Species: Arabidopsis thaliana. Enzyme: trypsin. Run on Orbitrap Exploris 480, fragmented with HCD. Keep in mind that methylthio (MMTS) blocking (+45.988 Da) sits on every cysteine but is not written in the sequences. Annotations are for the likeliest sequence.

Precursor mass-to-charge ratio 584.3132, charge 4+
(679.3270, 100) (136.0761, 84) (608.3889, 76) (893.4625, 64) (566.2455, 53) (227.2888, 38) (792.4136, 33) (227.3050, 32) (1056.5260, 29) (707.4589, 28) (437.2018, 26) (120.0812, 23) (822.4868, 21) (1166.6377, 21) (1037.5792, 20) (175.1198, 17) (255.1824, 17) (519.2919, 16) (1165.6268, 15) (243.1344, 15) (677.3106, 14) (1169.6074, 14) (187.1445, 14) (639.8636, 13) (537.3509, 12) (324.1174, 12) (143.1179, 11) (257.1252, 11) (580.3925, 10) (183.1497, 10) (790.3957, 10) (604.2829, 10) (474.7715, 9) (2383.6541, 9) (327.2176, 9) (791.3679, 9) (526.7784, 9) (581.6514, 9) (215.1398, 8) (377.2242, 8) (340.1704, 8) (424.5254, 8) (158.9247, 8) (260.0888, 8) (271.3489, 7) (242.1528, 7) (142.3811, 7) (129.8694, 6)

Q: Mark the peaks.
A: y1 +R = 175.1198, y2 +C = 324.1174, y3 +L = 437.2018, y4 +E = 566.2455, y5 +L = 679.3270, y5(2+) = 340.1704, y6 +I = 792.4136, y7 +T = 893.4625, y8 +Y = 1056.5260, y9 +L = 1169.6074, b3 +IGR = 327.2176, b5 +PI = 537.3509, b6 +A = 608.3889, b7 +V = 707.4589, b8 +D = 822.4868, b11 +SGA = 1037.5792, b11(2+) = 519.2919, b12 +Q = 1165.6268, b13(2+) +L = 639.8636, b10-H2O(2+) = 474.7715, a2 = 143.1179, a6 = 580.3925, TI-CO internal = 187.1445, TI internal = 215.1398, QL internal = 242.1528, LE internal = 243.1344, GAQ internal = 257.1252, DSG internal = 260.0888, imm. Y = 136.0761, b12 isotope = 1166.6377

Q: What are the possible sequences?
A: IGRPIAVDSGAQLYTILELCR
Match confidence: 0.99

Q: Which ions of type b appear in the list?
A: b3, b5, b6, b7, b8, b11, b12 and b13.

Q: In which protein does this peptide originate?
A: Phragmoplastin DRP1C (DRP1C, Q8LF21), residues 321 to 341.